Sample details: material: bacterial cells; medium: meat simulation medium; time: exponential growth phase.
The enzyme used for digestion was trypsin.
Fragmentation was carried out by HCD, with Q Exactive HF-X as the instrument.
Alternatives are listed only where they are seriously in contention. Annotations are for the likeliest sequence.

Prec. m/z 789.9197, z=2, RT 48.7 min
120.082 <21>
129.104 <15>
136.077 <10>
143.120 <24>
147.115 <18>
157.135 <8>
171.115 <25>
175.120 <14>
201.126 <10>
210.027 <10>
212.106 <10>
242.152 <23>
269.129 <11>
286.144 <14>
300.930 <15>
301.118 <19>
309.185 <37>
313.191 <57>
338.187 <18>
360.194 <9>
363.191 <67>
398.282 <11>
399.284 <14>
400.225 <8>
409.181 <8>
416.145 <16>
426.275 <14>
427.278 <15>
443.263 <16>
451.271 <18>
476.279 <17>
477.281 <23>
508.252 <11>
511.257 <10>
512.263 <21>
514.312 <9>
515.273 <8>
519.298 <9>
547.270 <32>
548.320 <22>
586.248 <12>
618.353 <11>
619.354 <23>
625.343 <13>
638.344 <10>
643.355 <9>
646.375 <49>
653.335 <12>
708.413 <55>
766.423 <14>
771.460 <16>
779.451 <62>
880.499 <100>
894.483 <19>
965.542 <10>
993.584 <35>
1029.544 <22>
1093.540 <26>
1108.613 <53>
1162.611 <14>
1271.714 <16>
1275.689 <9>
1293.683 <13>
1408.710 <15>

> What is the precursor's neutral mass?
1577.825 Da, calculated as (m/z − 1.00728) × 2.

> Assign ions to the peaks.
175.120 y_1 | 338.187 y_2 | 451.271 y_3 | 708.413 y_6 | 779.451 y_7 | 880.499 y_8 | 993.584 y_9 | 1108.613 y_10 | 1293.683 y_12 | 1408.710 y_13 | 171.115 b_2 | 286.144 b_3 | 586.248 b_6 | 1275.689 y_12-H2O | 638.344 y_12-H2O^2 | 143.120 a_2 | 301.118 internal-DGQ | 416.145 internal-DGQD | 136.077 Y immonium

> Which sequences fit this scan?
1. VADGQDLTAGSIIYR (0.99)
Probable second peptide in the scan: IATTHEIQGPNLPEM[+15.9949]LVVM[+15.9949]DK, 3+, precursor 790.08. Ions: 147.115 y_1 | 409.181 y_3 | 508.252 y_4 | 653.335 b_6 | 766.423 b_7 | 894.483 b_8 | 1093.540 y_9